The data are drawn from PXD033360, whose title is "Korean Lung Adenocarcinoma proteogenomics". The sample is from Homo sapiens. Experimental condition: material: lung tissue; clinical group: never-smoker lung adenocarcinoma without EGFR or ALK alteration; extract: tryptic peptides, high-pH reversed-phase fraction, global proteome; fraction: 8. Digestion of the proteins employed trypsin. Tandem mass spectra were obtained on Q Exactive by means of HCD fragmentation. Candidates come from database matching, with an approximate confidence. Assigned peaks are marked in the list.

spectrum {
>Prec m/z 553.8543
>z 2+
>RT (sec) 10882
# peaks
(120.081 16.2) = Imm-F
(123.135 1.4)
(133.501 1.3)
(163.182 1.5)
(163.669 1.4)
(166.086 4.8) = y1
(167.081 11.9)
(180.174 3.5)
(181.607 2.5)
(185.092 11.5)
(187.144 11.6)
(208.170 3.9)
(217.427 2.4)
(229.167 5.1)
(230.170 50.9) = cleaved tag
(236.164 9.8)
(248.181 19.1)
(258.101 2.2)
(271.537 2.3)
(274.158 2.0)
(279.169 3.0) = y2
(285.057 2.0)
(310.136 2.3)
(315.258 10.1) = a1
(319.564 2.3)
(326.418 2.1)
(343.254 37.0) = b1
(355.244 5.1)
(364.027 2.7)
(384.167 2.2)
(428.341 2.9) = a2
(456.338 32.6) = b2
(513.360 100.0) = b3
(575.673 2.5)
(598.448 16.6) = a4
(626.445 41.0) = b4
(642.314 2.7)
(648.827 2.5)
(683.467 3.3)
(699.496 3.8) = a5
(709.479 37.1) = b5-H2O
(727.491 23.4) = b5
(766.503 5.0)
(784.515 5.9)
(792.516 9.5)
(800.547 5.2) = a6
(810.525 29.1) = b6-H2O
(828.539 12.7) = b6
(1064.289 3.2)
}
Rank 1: [TMT6plex]-LIGLTTIF
ID confidence: 0.90
Other possibilities: [TMT6plex]-LLGITTLF - 0.05
The I/L forms fit the peaks equally well.
Molecular formula: C51[13C]4H92N9[15N]O13
Calculated monoisotopic mass: 1105.6950 Da
Bond coverage: 7 of 7
Precursor neutral mass: 1105.694 Da